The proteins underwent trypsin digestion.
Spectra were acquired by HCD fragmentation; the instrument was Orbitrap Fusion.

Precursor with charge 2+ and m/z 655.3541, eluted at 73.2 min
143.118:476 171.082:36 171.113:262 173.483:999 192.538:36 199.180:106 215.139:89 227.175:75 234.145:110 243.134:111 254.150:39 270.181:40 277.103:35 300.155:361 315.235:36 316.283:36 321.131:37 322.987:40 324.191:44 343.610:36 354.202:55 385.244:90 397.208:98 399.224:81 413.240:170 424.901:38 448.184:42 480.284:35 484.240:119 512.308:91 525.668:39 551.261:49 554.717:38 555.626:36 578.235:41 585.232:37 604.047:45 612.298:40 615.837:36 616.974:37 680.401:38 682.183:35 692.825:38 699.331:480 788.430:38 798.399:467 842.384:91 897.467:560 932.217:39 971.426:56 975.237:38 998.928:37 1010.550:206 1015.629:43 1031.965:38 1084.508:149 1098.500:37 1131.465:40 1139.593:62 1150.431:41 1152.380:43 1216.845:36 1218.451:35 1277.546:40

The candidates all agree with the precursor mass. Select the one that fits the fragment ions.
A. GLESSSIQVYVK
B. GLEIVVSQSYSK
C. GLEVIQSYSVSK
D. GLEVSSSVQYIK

Choose B, GLEIVVSQSYSK.

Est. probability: 99%
Marked peaks: 234.145 is y2 +SK; 397.208 is y3 +Y; 484.240 is y4 +S; 612.298 is y5 +Q; 699.331 is y6 +S; 798.399 is y7 +V; 897.467 is y8 +V; 1010.550 is y9 +I; 1139.593 is y10 +E; 171.113 is b2 +GL; 300.155 is b3 +E; 413.240 is b4 +I; 512.308 is b5 +V; 680.401 is b7-H2O; 143.118 is a2; 385.244 is a4; 215.139 is int(LE-CO); 243.134 is int(LE)